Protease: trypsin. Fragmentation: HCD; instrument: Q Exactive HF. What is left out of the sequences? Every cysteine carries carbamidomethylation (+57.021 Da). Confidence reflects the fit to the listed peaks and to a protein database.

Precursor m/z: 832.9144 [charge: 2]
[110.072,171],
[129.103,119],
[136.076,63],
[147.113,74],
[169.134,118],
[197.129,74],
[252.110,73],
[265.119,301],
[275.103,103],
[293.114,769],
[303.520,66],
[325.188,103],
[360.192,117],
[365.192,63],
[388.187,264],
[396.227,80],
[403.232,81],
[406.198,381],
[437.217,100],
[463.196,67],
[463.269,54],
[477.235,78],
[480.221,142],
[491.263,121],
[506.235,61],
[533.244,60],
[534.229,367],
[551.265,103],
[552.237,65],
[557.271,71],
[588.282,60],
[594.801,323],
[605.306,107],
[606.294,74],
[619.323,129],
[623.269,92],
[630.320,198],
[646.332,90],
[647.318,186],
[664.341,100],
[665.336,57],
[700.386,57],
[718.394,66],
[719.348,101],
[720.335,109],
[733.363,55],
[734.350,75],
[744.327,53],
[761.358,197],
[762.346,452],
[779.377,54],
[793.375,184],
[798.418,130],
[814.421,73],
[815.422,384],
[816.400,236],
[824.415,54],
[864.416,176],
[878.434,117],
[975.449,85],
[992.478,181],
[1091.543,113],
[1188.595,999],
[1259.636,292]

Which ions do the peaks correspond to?
y1 (147.113), y5 (623.269), y7 (793.375), y8 (864.416), y9 (992.478), y10 (1091.543), y11 (1188.595), y11^2 (594.801), y12 (1259.636), y12^2 (630.320), b2 (293.114), b3 (406.198), b4 (477.235), y1-H2O (129.103), y9-NH3 (975.449), b2-H2O (275.103), b3-H2O (388.187), a2 (265.119), int(PV-CO) (169.134), int(PV) (197.129), int(PVQ) (325.188), int(APVQ) (396.227), Imm-Y (136.076)

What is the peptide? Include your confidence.
EYIAPVQAGIEESMK
Certainty: secure, 99%

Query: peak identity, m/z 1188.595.
m/z 1188.595 = y11; the last 11 residues (PVQAGIEESMK), charge 1+.

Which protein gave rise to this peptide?
Elongation factor G (fusA, A0A3D9HW05, Cohnella phaseoli), residues 534 to 548 (not unique: other genes encoding it, 1).

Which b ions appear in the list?
b2, b3 and b4.

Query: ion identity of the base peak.
m/z 1188.595 represents y11, namely the last 11 residues (PVQAGIEESMK), charge 1+.